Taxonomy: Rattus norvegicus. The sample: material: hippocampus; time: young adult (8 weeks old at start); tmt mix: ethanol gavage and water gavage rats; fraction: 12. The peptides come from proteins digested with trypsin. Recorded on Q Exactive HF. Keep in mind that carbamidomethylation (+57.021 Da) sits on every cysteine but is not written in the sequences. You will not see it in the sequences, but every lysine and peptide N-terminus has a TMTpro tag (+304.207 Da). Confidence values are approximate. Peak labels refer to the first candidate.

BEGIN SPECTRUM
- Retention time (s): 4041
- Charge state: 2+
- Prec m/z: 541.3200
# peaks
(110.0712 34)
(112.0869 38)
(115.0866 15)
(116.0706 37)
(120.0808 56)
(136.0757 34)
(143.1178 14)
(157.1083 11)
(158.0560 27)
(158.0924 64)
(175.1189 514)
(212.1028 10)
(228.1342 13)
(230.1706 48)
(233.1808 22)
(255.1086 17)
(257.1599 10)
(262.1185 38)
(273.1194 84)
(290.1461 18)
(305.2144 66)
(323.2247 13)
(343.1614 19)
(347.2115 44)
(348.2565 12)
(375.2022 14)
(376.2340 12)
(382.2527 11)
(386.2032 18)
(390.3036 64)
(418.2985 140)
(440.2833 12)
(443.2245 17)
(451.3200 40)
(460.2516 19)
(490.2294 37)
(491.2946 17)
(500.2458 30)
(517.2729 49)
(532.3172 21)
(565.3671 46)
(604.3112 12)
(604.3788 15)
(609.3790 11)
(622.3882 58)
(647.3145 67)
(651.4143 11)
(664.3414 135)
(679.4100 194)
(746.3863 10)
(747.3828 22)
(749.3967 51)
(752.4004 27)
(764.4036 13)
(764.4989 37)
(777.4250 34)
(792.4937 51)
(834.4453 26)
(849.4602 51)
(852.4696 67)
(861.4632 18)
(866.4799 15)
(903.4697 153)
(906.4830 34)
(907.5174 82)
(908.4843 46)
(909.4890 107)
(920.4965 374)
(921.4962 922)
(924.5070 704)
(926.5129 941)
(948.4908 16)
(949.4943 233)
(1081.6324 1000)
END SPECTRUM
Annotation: 112.0869 [imm R-17], 120.0808 [imm F], 157.1083 [y1-18], 158.0924 [y1-17], 175.1189 [y1], 228.1342 [GGL internal], 262.1185 [FGG internal], 273.1194 [y2-17], 290.1461 [y2], 305.2144 [cleaved tag], 343.1614 [GGLD internal], 375.2022 [FGGL internal], 386.2032 [y3-17], 390.3036 [a1], 418.2985 [b1], 443.2245 [y4-17], 460.2516 [y4], 500.2458 [y5-17], 517.2729 [y5], 532.3172 [p-18^2], 565.3671 [b2], 604.3788 [b3-18], 622.3882 [b3], 647.3145 [y6-17], 651.4143 [a4], 664.3414 [y6], 679.4100 [b4], 764.4989 [a5], 792.4937 [b5], 907.5174 [b6], 1081.6324 [p]
Peptide: IFGGLDR (prob. 0.99)
Modifications: only the fixed ones
Molecular formula: C43[13C]7H81N11[15N]2O13
Calculated monoisotopic mass: 1080.6252 Da
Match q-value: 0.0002
Protein: Acidic leucine-rich nuclear phosphoprotein 32 family member B (Anp32b, Q9EST6)
Residues: 76-82
Protein's organism: Rattus norvegicus
Observed mass: 1080.625 Da